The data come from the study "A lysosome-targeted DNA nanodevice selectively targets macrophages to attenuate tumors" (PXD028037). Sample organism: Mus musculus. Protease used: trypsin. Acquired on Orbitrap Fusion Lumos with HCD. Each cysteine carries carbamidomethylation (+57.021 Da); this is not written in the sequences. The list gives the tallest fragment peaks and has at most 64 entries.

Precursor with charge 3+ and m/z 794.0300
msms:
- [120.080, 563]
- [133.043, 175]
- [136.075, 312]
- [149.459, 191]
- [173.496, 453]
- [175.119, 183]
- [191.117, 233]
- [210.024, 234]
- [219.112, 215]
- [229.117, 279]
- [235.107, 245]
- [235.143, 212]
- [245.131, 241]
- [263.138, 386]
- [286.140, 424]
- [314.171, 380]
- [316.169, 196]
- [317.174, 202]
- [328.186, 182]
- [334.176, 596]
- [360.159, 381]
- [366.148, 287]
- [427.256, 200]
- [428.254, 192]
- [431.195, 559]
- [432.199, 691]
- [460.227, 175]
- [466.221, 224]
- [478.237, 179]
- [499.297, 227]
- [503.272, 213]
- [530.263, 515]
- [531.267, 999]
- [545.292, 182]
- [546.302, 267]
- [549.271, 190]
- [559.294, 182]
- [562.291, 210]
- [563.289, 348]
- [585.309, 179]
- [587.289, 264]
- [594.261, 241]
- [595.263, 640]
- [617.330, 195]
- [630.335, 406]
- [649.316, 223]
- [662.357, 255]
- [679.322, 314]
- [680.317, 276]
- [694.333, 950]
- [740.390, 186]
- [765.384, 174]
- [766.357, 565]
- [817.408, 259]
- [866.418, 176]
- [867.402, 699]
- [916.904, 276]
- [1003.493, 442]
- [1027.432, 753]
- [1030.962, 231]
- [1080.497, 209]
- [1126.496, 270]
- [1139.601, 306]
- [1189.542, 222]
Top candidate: GPTYVNMTVGSFVCTSCSGSLR, probability 90%
Chemical formula: C99H158N28O34S3
Monoisotopic mass: 2379.0657 Da
Mass error: +1.0 ppm
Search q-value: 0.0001
Source protein: Arf-GAP domain and FG repeat-containing protein 1 (Agfg1, Q8K2K6)
Precursor neutral mass: 2379.068 Da
Order not shown by the fragments: G1-F12, C17-L21
Peak annotations:
* 175.119 = y(1)
* 679.322 = y(6)
* 766.357 = y(7)
* 867.402 = y(8)
* 1027.432 = y(9)
* 1126.496 = y(10)
* 120.080 = immonium F
* 133.043 = immonium C(cam)
* 136.075 = immonium Y